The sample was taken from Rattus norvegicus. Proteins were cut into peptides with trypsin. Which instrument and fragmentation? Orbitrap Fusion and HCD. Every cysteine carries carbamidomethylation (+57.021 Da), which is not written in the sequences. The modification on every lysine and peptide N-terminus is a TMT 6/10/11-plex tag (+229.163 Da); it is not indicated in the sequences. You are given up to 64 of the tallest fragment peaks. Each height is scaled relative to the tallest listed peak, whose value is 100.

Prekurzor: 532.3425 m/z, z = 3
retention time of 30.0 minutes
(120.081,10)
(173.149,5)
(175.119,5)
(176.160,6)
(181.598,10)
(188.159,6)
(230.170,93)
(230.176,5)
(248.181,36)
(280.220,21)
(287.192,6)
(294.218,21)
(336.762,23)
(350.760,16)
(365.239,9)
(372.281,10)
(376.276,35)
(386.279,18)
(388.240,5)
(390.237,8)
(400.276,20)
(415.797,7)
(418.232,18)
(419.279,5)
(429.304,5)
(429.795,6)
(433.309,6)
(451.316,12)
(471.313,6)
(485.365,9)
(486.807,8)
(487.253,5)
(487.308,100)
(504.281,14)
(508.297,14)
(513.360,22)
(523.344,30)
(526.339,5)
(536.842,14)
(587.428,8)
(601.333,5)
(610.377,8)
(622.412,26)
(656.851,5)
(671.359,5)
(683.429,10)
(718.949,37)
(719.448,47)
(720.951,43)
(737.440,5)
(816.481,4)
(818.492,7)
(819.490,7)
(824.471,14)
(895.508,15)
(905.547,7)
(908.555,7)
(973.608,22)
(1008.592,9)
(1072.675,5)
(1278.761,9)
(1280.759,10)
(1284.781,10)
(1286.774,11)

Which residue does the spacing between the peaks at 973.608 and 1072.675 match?
The step is 99.067; valine (V) has residue mass 99.068 and matches it.

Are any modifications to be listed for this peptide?
No reportable modification.

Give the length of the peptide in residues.
8 residues in total.

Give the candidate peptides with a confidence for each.
KIASDVFK (0.99)

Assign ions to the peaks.
- b5++, 487.308
- tag ion, 230.170
- y1, 376.276
- y2, 523.344
- y3, 622.412
- b5, 973.608
- b1++, 294.218
- b3++, 386.279
- b2++, 350.760
- y6, 895.508
- y5, 824.471
- b6++, 536.842
- F immonium, 120.081
- y7, 1008.592
- b7++, 610.377
- b1, 587.428
- b4++, 429.795
- b6, 1072.675
- y4, 737.440
- p-H2O+++, 526.339

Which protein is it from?
Arachidonate--CoA ligase (Slc27a4, A6JTS4), residues 472 to 479.

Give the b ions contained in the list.
b1, b2, b3, b4, b5, b6 and b7.